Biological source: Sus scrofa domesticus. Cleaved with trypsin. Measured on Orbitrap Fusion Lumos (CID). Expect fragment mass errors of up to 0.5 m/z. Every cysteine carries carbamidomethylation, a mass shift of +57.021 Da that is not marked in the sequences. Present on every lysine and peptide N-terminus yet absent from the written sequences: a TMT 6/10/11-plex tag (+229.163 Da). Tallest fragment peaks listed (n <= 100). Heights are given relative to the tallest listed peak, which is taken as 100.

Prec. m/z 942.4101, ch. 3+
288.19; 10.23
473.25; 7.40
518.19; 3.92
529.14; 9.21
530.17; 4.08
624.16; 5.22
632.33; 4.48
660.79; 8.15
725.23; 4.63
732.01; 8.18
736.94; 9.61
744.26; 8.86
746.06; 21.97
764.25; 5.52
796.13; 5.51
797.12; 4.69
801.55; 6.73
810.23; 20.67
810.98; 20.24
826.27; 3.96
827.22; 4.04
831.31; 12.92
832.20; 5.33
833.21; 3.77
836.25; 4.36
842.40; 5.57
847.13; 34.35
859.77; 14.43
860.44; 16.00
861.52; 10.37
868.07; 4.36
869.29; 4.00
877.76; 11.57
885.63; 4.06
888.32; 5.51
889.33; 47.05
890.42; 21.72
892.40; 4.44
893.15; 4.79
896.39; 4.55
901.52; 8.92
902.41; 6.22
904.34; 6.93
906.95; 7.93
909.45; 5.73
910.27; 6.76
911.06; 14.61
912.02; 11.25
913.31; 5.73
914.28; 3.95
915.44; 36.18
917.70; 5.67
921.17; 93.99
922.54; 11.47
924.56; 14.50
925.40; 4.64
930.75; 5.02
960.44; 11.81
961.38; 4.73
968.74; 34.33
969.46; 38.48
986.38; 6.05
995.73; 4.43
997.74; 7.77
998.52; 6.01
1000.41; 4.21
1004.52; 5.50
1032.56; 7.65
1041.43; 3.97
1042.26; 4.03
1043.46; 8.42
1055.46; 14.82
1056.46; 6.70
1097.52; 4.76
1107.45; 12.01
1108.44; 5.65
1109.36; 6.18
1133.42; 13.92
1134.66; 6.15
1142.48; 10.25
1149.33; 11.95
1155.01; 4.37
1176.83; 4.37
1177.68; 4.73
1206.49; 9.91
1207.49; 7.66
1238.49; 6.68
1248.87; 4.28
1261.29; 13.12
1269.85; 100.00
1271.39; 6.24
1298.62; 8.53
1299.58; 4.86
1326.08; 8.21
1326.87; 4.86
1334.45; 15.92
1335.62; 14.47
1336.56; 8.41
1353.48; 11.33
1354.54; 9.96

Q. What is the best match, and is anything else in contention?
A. QDFSEGSEEDHEVM(+15.99)ESPETLER
Confidence in the match: very strong, 99%
Also possible: none

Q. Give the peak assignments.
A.
473.25 → b2
518.19 → y4
736.94 → y12^2 or b11-H2O^2
744.26 → y6
746.06 → b11^2
810.23 → b12^2
831.31 → y7
832.20 → y7 iso1
836.25 → b5
859.77 → b13^2
924.56 → b14-H2O^2
960.44 → y8
961.38 → y8 iso1
1041.43 → b16^2
1107.45 → y9
1108.44 → y9 iso1
1109.36 → b8
1206.49 → y10
1207.49 → y10 iso1
1238.49 → b9
1326.08 → b21^2
1353.48 → b10
1354.54 → b10 iso1

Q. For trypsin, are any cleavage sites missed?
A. The peptide contains none.

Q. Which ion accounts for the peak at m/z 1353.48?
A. That peak, m/z 1353.48, is b10: the first 10 residues (QDFSEGSEED), charge 1+.